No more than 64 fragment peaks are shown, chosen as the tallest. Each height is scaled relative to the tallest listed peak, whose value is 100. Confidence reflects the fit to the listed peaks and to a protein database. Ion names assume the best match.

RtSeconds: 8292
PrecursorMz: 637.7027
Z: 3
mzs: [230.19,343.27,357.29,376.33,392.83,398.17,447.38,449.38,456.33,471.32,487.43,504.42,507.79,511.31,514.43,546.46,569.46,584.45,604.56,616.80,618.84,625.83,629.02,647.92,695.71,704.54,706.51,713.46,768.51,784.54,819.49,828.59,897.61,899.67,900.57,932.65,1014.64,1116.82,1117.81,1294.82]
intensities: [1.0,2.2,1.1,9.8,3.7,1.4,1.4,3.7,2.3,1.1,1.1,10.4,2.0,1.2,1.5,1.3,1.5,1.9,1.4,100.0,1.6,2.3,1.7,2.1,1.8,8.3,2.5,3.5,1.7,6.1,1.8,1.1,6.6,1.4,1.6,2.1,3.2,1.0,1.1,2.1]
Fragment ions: 376.33: y1 +K[+229.1629], 504.42: y2 +Q, 1014.64: y7, 471.32: b3 +[+229.1629]-VAA, 584.45: b4 +I, 713.46: b5 +E, 784.54: b6 +A, 392.83: b6 2+, 897.61: b7 +L, 449.38: b7 2+, 1294.82: b11, 647.92: b11 2+, 704.54: b12 2+ +L
Ranked matches:
* [+229.1629]-VAAIEALND[-18.0106]GELQK[+229.1629], probability 80%
* [+229.1629]-VAAIEALNDGE[-18.0106]LQK[+229.1629], probability 10%
The doubt is over which residue is modified.

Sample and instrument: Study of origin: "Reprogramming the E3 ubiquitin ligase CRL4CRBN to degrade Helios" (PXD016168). Derived from Homo sapiens. Conditions of this sample: run type: fraction series; strain: Jurkat; material: cells; health: T-cell acute lymphoblastic leukemia cell line; time: 4 hours; tmt channels: vehicle (DMSO) x3, ALV1 1 µM, ALV2 1 µM; fraction: 18. The proteins were cleaved with trypsin. Acquisition: CID on Orbitrap Fusion Lumos. MS2 resolution: low (0.5 m/z tolerance).